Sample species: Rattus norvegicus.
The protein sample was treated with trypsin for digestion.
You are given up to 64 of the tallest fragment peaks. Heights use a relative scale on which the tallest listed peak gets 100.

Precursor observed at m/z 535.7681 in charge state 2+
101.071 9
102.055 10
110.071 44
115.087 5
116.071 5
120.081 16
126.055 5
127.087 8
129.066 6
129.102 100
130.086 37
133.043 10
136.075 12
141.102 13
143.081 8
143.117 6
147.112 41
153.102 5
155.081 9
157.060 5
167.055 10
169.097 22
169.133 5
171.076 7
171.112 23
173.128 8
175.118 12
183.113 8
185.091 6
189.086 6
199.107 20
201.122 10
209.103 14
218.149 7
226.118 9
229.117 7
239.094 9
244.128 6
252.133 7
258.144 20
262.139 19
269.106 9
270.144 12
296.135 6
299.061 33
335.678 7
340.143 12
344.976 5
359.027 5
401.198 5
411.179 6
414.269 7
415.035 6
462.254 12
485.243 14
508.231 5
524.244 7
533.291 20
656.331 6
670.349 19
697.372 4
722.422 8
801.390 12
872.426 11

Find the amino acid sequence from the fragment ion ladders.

From precursor m/z 535.7681 and charge 2+, the neutral mass comes to 1069.522 Da.

y ladder from the C-terminus, baseline water + proton = 19.018:
y1 147.112: +128.094 = K
y2 262.139: +115.027 = D
y4 462.254: +200.115 = perhaps L/I + S, or T + V (order unknown)
y5 533.291: +71.037 = A
y6 670.349: +137.058 = H
y7 801.390: +131.041 = M
y8 872.426: +71.036 = A
What is left from the last y ion to MH+: 198.10 = perhaps P + T (order unknown)

Take a proton (1.007) as the start and read the b series from the N-terminus:
b2 199.107: +198.100 = perhaps P + T (order unknown)
b3 270.144: +71.037 = A

So far the sequence reads <198.100>AMHA<200.115>DK, with masses in place of the unread parts.

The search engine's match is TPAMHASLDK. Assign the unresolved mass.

TP weighs 198.100, for the gap of 198.100.
SL weighs 200.116, for the gap of 200.115.
Peptide mass: 1069.523 Da (calculated).

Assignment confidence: confident, 99%
What each peak is: 110.071 (H immonium), 129.102 (y1-H2O), 130.086 (y1-NH3), 141.102 (int PA-CO), 147.112 (y1), 169.097 (int PA), 171.112 (a2), 173.128 (int SL-CO), 183.113 (int SL-H2O), 199.107 (b2), 201.122 (int SL), 209.103 (int HA), 229.117 (int LD), 244.128 (y2-H2O), 252.133 (b3-H2O), 258.144 (y5-H2O^2), 262.139 (y2), 269.106 (int MH), 270.144 (b3), 296.135 (b6-H2O^2), 335.678 (y6^2), 340.143 (int AMH), 401.198 (y7^2), 411.179 (int AMHA), 462.254 (y4), 485.243 (y9^2), 508.231 (int PAMHA), 533.291 (y5), 670.349 (y6), 801.390 (y7), 872.426 (y8)